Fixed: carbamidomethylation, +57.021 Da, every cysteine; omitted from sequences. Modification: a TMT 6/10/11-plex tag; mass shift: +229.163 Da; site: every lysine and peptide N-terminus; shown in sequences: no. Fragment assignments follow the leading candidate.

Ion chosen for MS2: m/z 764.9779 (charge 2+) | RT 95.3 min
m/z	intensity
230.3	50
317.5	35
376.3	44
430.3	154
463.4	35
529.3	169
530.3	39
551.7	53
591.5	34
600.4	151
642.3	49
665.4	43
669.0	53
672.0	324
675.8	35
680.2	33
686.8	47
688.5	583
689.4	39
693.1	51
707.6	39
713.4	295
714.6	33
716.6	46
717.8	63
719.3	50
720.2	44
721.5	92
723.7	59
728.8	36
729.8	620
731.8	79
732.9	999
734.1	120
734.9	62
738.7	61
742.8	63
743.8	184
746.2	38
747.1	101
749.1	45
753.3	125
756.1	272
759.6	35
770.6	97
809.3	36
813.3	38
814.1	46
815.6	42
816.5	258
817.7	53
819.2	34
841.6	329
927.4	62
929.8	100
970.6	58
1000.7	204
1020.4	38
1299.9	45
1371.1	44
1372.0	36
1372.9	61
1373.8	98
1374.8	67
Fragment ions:
376.3	y1
463.4	y2
591.5	y4
688.5	y5
759.6	y6
816.5	y7
929.8	y8
1000.7	y9
430.3	b2
529.3	b3
600.4	b4
713.4	b5
770.6	b6
841.6	b7
756.1	prec-18^2+
530.3	b3 M+1
689.4	y5 M+1
817.7	y7 M+1
Candidate peptides:
- SLVALGAPGASK | high, 99%
PTMs: only the fixed ones
Calculated monoisotopic mass: 1527.9390 Da
Precursor mass error: +1.5 ppm
Share of listed intensity explained: 39%
Cleavages seen: 9 of 11
Precursor neutral mass: 1527.941 Da
Residues whose order the peaks leave open: S1-L2, G9-A10

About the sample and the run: Organism(s): Paratrimastix pyriformis. Sample conditions: material: cells; tmt channels: differential centrifugation subcellular fractions (LOPIT). The proteins were cleaved with trypsin. Run on Orbitrap Fusion, fragmented with CID. MS2 resolution: low (0.5 m/z tolerance).